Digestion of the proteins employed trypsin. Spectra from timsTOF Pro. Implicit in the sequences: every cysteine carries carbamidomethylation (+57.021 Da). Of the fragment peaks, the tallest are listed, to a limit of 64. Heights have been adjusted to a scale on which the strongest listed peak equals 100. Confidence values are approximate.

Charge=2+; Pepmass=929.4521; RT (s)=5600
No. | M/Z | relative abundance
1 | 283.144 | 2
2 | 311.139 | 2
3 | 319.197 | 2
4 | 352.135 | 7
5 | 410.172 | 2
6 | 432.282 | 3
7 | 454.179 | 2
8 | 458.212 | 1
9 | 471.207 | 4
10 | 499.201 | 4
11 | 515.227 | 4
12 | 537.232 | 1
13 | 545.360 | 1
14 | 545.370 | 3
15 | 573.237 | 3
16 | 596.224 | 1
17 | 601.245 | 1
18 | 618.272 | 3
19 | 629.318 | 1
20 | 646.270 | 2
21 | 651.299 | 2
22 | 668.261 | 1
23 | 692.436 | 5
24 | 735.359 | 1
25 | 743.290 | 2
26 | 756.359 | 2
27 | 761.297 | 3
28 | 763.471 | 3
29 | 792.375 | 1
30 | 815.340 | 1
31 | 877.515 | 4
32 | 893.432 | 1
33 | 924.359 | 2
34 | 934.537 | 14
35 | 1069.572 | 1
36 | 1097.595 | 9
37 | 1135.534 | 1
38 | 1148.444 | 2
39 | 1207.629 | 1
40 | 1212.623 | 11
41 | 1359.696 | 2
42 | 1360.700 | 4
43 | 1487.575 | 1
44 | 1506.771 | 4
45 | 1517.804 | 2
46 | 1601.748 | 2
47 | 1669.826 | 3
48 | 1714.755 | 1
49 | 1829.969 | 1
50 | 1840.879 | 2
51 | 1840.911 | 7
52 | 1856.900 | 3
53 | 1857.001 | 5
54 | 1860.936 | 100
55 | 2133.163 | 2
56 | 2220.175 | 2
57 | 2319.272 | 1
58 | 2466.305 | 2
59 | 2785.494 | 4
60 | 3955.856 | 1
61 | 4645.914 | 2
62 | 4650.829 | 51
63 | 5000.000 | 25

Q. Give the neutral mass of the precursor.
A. Applying (m/z − 1.00728) × 2 yields 1856.890 Da.

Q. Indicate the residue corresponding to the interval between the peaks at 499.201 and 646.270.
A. A difference of 147.069 is observed; it matches phenylalanine (F), residue mass 147.068.

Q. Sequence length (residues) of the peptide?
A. Length: 16 residues.

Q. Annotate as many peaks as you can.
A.
m/z 319.197: y3
m/z 432.282: y4
m/z 545.370: y5
m/z 692.436: y6
m/z 763.471: y7
m/z 877.515: y8
m/z 934.537: y9
m/z 1097.595: y10
m/z 1212.623: y11
m/z 1359.696: y12
m/z 1506.771: y13
m/z 1669.826: y14
m/z 352.135: b3
m/z 499.201: b4
m/z 646.270: b5
m/z 761.297: b6
m/z 924.359: b7
m/z 743.290: b6-H2O
m/z 1148.444: b10-H2O
m/z 471.207: a4
m/z 618.272: a5
m/z 410.172: internal FFD
m/z 573.237: internal YFFD

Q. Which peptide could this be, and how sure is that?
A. GMYFFDYGNAFLLTAK
Estimated confidence: near certain
Close rivals: nothing close

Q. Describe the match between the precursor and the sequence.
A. That is an error of +4.8 ppm, since the calculated m/z is 929.4476.